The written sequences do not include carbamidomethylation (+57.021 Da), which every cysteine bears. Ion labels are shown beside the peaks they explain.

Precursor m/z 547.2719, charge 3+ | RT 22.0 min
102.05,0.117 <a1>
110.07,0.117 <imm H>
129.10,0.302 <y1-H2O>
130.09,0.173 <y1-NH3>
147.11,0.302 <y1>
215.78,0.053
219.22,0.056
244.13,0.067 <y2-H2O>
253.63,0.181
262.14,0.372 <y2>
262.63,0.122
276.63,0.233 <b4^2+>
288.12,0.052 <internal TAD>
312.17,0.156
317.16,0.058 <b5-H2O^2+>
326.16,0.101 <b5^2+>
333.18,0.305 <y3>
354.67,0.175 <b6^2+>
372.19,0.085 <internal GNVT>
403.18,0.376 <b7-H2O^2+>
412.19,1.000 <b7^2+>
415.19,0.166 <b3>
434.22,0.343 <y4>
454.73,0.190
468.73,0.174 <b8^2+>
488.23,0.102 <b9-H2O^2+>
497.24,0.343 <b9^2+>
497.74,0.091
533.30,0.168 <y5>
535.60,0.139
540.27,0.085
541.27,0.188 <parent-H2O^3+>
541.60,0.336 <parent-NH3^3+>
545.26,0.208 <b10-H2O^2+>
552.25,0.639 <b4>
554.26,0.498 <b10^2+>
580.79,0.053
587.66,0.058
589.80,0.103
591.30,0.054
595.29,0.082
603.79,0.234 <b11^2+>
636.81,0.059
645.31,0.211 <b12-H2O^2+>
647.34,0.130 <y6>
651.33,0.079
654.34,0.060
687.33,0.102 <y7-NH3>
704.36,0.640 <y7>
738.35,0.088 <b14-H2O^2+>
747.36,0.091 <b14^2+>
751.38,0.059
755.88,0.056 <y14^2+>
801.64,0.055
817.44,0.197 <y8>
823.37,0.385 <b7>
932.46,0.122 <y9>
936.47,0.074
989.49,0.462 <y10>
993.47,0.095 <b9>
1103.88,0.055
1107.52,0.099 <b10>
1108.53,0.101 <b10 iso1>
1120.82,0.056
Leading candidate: EERHVGDLGNVTADK
Probability: 0.99
Modifications: none
Formula: C67H110N22O26
Monoisotopic mass: 1638.7962 Da
Precursor mass error: -1.4 ppm
Backbone bonds with an ion: 13 of 14

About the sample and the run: The sample was obtained from Homo sapiens. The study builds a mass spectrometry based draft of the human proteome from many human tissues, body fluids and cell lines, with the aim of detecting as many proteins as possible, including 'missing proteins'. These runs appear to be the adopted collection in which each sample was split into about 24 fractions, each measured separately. Precursor fragmentation: HCD.